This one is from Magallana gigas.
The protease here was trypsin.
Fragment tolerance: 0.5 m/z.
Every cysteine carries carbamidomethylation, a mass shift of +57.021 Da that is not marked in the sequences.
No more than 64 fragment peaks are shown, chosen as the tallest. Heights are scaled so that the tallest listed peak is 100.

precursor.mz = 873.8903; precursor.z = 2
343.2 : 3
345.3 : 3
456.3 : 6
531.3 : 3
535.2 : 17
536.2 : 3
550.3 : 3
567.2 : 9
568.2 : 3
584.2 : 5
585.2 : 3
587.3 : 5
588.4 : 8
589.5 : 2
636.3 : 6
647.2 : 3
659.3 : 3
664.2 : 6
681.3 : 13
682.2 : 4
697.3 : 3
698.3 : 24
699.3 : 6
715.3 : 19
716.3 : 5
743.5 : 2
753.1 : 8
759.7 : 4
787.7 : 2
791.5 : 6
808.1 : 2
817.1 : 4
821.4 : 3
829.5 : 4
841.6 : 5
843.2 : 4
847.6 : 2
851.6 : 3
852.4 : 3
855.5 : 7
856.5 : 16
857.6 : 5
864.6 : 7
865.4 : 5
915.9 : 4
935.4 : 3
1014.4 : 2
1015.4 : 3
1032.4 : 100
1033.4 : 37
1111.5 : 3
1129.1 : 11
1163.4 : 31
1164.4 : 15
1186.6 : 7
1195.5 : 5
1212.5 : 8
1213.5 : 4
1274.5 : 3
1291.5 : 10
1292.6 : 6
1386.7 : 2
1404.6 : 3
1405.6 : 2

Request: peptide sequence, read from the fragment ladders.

For the precursor at m/z 873.8903 in charge state 2+, the neutral mass is 1745.766 Da.

Start at 19.018 (water plus a proton) and follow the y series from the C-terminus:
y ion 535.2: +516.2 = a gap of unknown composition
y ion 636.3: +101.1 = T
y ion 821.4: +185.1 = perhaps A + N, or G + K/Q (order unknown)
y ion 935.4: +114.0 = tentatively N, or G + G
y ion 1032.4: +97.0 = P
y ion 1163.4: +131.0 = M
y ion 1291.5: +128.1 = K/Q
y ion 1404.6: +113.1 = L/I
Going from the last y ion to the whole peptide (MH+): 342.2 = perhaps R + W (order unknown)

b ladder from the N-terminus, baseline proton = 1.007:
b ion 343.2: +342.2 = perhaps R + W (order unknown)
b ion 456.3: +113.1 = L/I
b ion 584.2: +127.9 = K/Q
b ion 715.3: +131.1 = M
b ion 1111.5: +396.2 = a gap of unknown composition
b ion 1212.5: +101.0 = T
Final b -> MH+ less water: 516.3 = a gap of unknown composition

These singly charged ions give only part of the sequence: <342.2>L(K/Q)MP<114.0><185.1>T<516.2>. Read L as L or I.

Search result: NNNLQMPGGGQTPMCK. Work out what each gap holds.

342.2 = NNN (calculated 342.129)
114.0 = GG (calculated 114.043)
185.1 = GQ (calculated 185.080)
516.2 = PMC[Carbamidomethyl]K (calculated 516.219)
Calculated mass 1745.765 Da; observed 1745.766 Da.

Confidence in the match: firm, 99%
Peak identities: 1032.4: y10 | 1033.4: y10 iso1 | 1163.4: y11 | 698.3: b6-NH3 | 715.3: b6 | 535.2: y4 | 1164.4: y11 iso1 | 1291.5: y12 | 567.2: b5-NH3 | 1212.5: b12 | 456.3: b4 | 636.3: y5 | 699.3: b6-NH3 iso1 | 716.3: b6 iso1 | 584.2: b5 | 1195.5: b12-NH3 | 1213.5: b12 iso1 | 1274.5: y12-NH3 | 1111.5: b11 | 343.2: b3 | 821.4: y7 | 935.4: y9 | 1404.6: y13 | 1015.4: y10-NH3 | 697.3: b6-H2O | 536.2: y4 iso1 | 568.2: b5-NH3 iso1 | 1405.6: y13 iso1 | 1014.4: y10-H2O